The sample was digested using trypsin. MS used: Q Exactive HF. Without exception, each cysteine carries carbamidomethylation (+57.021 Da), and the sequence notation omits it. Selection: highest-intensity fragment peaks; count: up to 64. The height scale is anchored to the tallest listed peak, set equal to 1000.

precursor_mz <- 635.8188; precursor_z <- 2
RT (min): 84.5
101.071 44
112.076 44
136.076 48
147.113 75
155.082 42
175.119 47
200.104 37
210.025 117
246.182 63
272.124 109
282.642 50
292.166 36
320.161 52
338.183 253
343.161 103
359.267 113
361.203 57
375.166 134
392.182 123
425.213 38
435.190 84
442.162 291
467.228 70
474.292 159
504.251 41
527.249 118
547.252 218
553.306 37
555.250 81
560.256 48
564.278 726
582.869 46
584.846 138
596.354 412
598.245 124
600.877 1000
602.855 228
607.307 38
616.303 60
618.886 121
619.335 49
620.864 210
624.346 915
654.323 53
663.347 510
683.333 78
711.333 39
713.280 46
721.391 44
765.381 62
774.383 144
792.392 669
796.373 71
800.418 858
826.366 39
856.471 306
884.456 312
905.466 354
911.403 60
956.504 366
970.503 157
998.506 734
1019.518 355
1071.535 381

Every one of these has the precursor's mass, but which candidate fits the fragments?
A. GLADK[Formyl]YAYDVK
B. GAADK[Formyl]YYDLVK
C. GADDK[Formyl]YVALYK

(B)

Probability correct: 90%
Peak annotations: 101.071 a2; 136.076 immonium Y; 147.113 y1; 200.104 b3; 246.182 y2; 359.267 y3; 474.292 y4; 607.307 y10++; 800.418 y6; 956.504 y7; 1071.535 y8